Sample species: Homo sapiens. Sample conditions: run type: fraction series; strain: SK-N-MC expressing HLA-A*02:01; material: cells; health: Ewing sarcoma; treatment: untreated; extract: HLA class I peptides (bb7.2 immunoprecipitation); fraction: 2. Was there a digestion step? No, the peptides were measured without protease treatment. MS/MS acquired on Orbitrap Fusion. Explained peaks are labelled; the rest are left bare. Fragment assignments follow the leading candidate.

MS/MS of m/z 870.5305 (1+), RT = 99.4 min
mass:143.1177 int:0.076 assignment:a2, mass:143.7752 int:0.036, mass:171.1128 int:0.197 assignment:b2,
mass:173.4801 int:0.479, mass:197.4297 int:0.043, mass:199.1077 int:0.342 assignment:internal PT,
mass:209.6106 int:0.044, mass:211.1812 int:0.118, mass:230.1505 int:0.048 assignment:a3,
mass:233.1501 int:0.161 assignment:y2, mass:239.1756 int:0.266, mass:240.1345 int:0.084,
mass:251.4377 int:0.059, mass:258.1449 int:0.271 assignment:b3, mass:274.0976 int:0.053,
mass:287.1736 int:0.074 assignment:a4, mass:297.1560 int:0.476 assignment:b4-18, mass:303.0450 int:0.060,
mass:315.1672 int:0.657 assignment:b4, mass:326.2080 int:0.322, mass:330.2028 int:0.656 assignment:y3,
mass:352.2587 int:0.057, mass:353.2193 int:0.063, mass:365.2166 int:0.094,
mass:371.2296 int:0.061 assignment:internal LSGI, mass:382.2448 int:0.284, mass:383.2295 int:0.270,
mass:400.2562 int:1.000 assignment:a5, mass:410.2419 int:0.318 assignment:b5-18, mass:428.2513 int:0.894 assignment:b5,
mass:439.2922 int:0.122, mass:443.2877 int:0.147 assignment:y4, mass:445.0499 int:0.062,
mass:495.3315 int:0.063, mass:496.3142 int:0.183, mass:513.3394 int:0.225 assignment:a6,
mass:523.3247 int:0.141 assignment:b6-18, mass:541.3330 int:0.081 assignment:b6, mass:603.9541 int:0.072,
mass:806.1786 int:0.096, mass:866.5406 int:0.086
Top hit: GLSGIIPTL
Confidence: firm
Modifications: none
Monoisotopic mass: 869.5222 Da
Explained intensity: 66%
Backbone bonds with an ion: 6 of 8
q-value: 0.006
Source protein: Adiponectin receptor protein 2 (ADIPOR2, Q86V24)
Protein positions: 286-294
Measured neutral mass: 869.523 Da
Order not shown by the fragments: G1-L2, T8-L9